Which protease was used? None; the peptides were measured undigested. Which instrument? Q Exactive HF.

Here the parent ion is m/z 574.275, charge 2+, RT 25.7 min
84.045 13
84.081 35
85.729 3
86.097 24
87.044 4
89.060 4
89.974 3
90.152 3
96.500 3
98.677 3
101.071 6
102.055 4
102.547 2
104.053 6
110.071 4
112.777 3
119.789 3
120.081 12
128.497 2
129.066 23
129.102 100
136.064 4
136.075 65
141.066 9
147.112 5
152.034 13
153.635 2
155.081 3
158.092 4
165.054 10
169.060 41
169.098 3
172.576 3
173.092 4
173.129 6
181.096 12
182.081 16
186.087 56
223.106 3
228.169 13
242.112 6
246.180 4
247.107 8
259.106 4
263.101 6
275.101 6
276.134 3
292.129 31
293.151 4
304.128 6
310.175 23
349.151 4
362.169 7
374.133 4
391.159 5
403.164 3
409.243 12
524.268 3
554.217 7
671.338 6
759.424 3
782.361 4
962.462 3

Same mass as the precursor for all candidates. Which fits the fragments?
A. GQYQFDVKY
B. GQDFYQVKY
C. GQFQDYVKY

A

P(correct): 0.99
Fragment assignments: 84.045: immonium Q-NH3 | 84.081: immonium K-NH3 | 101.071: immonium Q | 120.081: immonium F | 136.075: immonium Y | 158.092: a2 | 169.060: b2-NH3 | 182.081: y1 | 186.087: b2 | 293.151: y2-NH3 | 310.175: y2 | 349.151: b3 | 362.169: int. FDV | 391.159: int. QFD | 409.243: y3 | 524.268: y4 | 671.338: y5 | 962.462: y7